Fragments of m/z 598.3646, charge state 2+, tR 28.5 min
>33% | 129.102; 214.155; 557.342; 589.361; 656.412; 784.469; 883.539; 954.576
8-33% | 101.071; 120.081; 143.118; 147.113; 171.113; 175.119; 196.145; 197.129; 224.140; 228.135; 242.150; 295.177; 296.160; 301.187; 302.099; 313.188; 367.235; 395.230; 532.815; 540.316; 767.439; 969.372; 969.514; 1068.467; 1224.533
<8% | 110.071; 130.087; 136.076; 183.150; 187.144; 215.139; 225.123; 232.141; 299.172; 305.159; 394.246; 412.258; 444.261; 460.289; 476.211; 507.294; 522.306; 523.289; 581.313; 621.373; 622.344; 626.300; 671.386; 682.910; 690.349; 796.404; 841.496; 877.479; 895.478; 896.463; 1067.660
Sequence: QLAVQVPTARL
Estimated confidence: 0.99
Modifications: none
Molecular formula: C53H94N16O15
Bonds covered: 8 of 10
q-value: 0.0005
Organism: Methanococcus maripaludis
Residues the ladder does not order: T8-R10
Fragment assignments: 101.071 = a1, 143.118 = internal-AV-CO, 171.113 = internal-AV, 197.129 = internal-VP, 214.155 = a2, 224.140 = b2-H2O, 225.123 = b2-NH3, 228.135 = internal-VQ, 242.150 = b2, 295.177 = b3-H2O, 296.160 = b3-NH3, 299.172 = internal-AVQ, 313.188 = b3, 394.246 = b4-H2O, 395.230 = b4-NH3, 412.258 = b4, 460.289 = y4, 522.306 = b5-H2O, 523.289 = b5-NH3, 532.815 = b10^2, 540.316 = b5, 557.342 = y5, 589.361 = parent-H2O^2, 621.373 = b6-H2O, 656.412 = y6, 767.439 = y7-NH3, 784.469 = y7, 883.539 = y8, 954.576 = y9, 1067.660 = y10

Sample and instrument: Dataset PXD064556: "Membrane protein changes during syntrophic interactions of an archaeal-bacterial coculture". Species in the dataset: Nitratidesulfovibrio vulgaris str. Hildenborough and Methanococcus maripaludis S2. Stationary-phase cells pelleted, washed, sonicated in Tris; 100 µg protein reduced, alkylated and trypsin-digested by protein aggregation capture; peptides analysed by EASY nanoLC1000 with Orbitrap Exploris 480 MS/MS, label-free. Conditions of this sample: treatment: monoculture; material: whole cells; medium: CCMA medium, anaerobic, 37 °C; time: stationary phase. Digestion of the proteins employed trypsin. For these measurements the instrument was Orbitrap Exploris 480 and fragmentation was done by HCD.